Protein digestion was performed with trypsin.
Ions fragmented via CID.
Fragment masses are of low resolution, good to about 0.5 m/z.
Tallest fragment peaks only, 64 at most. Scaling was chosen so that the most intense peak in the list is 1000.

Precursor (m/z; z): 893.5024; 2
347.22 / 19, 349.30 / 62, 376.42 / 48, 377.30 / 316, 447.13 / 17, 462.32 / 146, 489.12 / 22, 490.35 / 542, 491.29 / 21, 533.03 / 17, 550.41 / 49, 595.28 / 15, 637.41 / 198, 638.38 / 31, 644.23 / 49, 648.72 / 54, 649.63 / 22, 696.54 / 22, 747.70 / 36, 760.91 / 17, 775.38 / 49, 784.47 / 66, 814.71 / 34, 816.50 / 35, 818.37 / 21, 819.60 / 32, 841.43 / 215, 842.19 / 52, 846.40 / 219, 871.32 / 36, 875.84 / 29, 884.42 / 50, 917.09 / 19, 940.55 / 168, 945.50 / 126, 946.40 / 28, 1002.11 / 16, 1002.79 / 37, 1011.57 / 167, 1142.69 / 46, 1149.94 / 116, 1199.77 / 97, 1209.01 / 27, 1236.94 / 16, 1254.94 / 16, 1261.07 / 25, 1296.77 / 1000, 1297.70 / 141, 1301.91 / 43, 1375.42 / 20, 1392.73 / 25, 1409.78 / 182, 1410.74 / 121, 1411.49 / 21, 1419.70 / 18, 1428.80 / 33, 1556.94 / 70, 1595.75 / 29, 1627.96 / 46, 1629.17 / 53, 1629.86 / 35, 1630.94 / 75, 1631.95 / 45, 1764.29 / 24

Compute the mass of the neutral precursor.
1784.990 Da, from (m/z − 1.00728) × 2.

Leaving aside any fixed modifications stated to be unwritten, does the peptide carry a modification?
Yes. Modification(s): a TMT 6/10/11-plex tag on the N-terminus and a TMT 6/10/11-plex tag on K13.

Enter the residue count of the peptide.
Residues: 13.

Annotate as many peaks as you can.
m/z 376.42: y1 +K(+229.16)
m/z 550.41: y3 +SS
m/z 637.41: y4 +S
m/z 784.47: y5 +F
m/z 841.43: y6 +G
m/z 940.55: y7 +V
m/z 1011.57: y8 +A
m/z 1142.69: y9 +M
m/z 1199.77: y10 +G
m/z 1296.77: y11 +P
m/z 1409.78: y12 +L
m/z 377.30: b1 +(+229.16)-F
m/z 490.35: b2 +L
m/z 775.38: b5 +PGM
m/z 846.40: b6 +A
m/z 945.50: b7 +V
m/z 696.54: y12-H2O 2+
m/z 349.30: a1
m/z 462.32: a2
m/z 884.42: parent-H2O 2+
m/z 491.29: b2 isotope
m/z 638.38: y4 isotope
m/z 946.40: b7 isotope
m/z 1297.70: y11 isotope

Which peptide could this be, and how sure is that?
(+229.16)-FLPGMAVGFSSSK(+229.16) 99%